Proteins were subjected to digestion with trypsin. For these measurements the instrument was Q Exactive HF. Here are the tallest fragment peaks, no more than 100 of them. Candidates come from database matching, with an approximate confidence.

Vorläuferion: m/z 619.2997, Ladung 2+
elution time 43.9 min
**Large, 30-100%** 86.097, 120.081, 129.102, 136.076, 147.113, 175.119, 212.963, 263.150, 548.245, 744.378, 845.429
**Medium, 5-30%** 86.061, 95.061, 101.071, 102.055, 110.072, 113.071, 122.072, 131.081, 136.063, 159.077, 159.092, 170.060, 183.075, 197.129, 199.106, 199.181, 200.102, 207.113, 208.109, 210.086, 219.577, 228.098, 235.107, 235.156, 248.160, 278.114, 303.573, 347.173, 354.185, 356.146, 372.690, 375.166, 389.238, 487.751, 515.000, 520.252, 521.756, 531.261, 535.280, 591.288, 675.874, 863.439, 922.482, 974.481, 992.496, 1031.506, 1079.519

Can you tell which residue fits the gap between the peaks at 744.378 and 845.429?
A gap of 101.051 fits threonine (T), residue mass 101.048.

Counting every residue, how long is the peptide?
Its length is 11 residues.

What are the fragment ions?
147.11 [y1+ +K], 389.24 [y3+ +LE], 744.38 [y6+ +PEE], 372.69 [y6++], 845.43 [y7+ +T], 992.50 [y8+ +F], 1079.52 [y9+ +S], 159.08 [b2+ +GT], 591.29 [b6+], 129.10 [y1-H2O+], 974.48 [y8-H2O+], 487.75 [y8-H2O++], 531.26 [y9-H2O++], 228.10 [b3-H2O+], 375.17 [b4-H2O+], 131.08 [a2+], 199.11 [int TP], 207.11 [int SF-CO], 235.11 [int SF], 356.15 [int PEE], 86.10 [imm(L/I)], 102.06 [imm(E)], 120.08 [imm(F)]

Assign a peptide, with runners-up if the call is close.
  GTSFTPEELEK, probability 99%

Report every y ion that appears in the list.
y1, y3, y6, y7, y8 and y9.

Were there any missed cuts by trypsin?
The peptide contains none.

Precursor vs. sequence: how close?
Using the theoretical m/z of 619.3010, one obtains an error of -2.1 ppm.